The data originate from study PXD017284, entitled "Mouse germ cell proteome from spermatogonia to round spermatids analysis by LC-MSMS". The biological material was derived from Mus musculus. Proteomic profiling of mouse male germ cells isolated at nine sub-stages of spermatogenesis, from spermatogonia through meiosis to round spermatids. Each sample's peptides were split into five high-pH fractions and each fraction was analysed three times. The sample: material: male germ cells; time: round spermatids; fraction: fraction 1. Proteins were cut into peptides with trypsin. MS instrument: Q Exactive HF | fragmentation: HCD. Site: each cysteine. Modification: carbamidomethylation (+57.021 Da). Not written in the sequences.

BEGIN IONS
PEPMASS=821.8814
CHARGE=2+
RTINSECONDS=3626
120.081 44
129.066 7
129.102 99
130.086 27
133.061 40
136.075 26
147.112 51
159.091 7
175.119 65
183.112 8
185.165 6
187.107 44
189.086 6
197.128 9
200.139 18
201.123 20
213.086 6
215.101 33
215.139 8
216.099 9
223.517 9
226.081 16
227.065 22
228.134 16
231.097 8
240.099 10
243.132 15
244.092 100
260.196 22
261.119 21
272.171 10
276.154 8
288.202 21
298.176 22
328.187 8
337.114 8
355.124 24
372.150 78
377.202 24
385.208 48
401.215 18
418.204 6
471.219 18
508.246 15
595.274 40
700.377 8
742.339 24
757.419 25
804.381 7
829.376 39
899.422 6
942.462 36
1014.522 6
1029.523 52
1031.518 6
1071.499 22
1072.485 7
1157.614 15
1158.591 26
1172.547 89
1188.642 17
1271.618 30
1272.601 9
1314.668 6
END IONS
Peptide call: DQQVTELSFSMTEK
Chance of being right: 99%
Could also be: none
Modified residues: none; Calculated mass: 1641.7556 Da; Mass error: -4.5 ppm; Intensity explained: 59%; Cleavages seen: 12 of 13; Organism: Mus musculus
Interpreted peaks: 244.092 is b2, 129.102 is y1-H2O, 1172.547 is y10, 372.150 is b3, 147.112 is y1, 120.081 is Imm-F, 595.274 is y5, 829.376 is y7, 942.462 is y8, 1271.618 is y11, 130.086 is y1-NH3, 377.202 is y3, 742.339 is y6, 355.124 is b3-NH3, 1071.499 is y9, 227.065 is b2-NH3, 201.123 is int VT, 471.219 is b4, 200.139 is int QV-CO, 228.134 is int QV, 226.081 is b2-H2O, 243.132 is int EL, 508.246 is y4, 216.099 is a2, 231.097 is int TE, 215.139 is int EL-CO, 183.112 is int VT-H2O, 276.154 is y2, 213.086 is int TE-H2O